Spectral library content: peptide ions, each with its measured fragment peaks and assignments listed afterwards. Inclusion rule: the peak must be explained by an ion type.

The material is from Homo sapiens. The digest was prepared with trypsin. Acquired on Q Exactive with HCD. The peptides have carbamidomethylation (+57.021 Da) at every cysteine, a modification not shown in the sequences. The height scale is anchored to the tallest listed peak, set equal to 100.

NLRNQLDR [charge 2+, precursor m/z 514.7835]
84.045;4 (imm Q-NH3)
86.097;25 (imm L/I)
87.056;6 (a1)
88.040;21 (imm D)
101.071;4 (imm Q)
112.087;13 (imm R-NH3)
157.108;3 (y1-H2O)
158.092;9 (y1-NH3)
175.119;100 (y1)
200.139;31 (a2)
228.135;8 (b2)
273.120;8 (y2-NH3)
290.145;6 (y2)
367.208;3 (b3-NH3)
384.234;8 (b3)
386.202;3 (y3-NH3)
392.705;4 (y6-NH3(2+))
401.220;5 (y6(2+))
403.228;4 (y3)
449.247;3 (y7-NH3(2+))
505.778;11 (parent-H2O(2+))
506.270;71 (parent-NH3(2+))
531.287;6 (y4)
626.336;9 (b5)
627.323;5 (y5-H2O)
628.306;6 (y5-NH3)
645.330;24 (y5)
711.421;3 (a6)
739.421;9 (b6)
784.404;22 (y6-NH3)
837.422;8 (b7-NH3)
854.447;65 (b7)
Probability: 0.99

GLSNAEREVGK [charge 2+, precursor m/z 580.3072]
84.045;11 (imm E-H2O)
84.081;40 (imm K-NH3)
86.097;35 (imm L/I)
102.055;15 (imm E)
129.102;52 (y1-H2O)
130.086;17 (y1-NH3)
143.118;100 (a2)
147.113;26 (y1)
171.113;48 (b2)
186.123;17 (y2-H2O)
201.087;14 (internal AE)
204.134;59 (y2)
258.143;9 (b3)
303.202;18 (y3)
451.737;13 (y8(2+))
495.254;68 (y9(2+))
571.316;14 (y5-NH3)
588.347;14 (y5)
717.389;22 (y6)
788.423;29 (y7)
857.409;25 (b8)
902.467;28 (y8)
928.484;18 (a9)
956.478;27 (b9)
972.477;15 (y9-NH3)
989.500;58 (y9)
1013.502;18 (b10)
Probability: 0.99

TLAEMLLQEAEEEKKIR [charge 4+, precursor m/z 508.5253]
157.133;10 (internal LA-CO)
173.092;17 (internal AE-CO)
175.118;21 (y1)
185.127;9 (internal LA)
187.144;68 (a2)
201.086;35 (internal AE)
215.138;28 (b2)
242.148;11 (internal LQ)
288.202;13 (y2)
332.126;19 (internal AEM)
392.737;10 (y6-H2O(2+))
397.208;9 (b4-H2O)
415.216;21 (b4)
416.295;19 (y3)
501.780;30 (y8(2+))
528.244;16 (b5-H2O)
544.390;20 (y4)
546.257;14 (b5)
557.294;32 (y9-H2O(2+))
566.303;42 (y9(2+))
621.326;40 (y10-H2O(2+))
621.819;100 (y10-NH3(2+))
630.331;27 (y10(2+))
641.327;17 (b6-H2O)
673.436;17 (y5)
686.872;25 (y11(2+))
743.421;14 (y12(2+))
802.478;18 (y6)
808.936;9 (y13(2+))
931.524;13 (y7)
1002.555;18 (y8)
1131.604;16 (y9)
Probability: 0.99